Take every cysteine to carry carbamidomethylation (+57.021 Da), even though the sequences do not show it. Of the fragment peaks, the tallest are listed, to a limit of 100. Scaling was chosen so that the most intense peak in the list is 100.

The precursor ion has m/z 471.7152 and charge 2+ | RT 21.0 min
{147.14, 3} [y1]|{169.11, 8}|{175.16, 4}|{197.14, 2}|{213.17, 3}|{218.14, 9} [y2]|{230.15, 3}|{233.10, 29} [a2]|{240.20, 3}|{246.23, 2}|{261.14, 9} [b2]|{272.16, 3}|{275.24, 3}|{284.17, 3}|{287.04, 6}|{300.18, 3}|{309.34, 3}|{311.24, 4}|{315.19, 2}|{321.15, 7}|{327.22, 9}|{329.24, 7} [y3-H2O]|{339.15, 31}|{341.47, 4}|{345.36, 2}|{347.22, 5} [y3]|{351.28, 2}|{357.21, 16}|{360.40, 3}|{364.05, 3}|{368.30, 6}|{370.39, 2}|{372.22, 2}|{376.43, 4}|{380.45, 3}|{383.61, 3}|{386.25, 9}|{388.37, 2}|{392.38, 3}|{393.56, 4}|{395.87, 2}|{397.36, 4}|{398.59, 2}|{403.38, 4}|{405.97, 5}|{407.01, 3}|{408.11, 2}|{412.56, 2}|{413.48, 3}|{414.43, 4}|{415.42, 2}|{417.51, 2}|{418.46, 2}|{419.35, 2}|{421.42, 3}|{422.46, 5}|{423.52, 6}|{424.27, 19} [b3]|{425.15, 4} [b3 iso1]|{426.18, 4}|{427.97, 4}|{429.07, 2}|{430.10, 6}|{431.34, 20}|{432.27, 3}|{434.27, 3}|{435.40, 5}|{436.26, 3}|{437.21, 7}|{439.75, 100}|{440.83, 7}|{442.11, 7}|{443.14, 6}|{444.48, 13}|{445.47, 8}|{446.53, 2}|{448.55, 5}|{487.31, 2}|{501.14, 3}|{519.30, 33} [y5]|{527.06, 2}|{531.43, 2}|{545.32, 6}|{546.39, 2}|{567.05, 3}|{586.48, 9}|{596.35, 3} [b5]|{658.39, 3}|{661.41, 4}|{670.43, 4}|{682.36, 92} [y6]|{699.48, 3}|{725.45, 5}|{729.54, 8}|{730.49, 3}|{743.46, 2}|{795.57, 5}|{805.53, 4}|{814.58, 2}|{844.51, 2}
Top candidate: M(ox)IYGDEAK, probability 95%
Elemental formula: C40H63N9O15S | Share of listed intensity explained: 30% | Measured neutral mass: 941.416 Da | Residues the ladder does not order: M1-I2, G4-D5

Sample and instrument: Digestion protease: trypsin. Fragment m/z values are accurate only to about 0.5.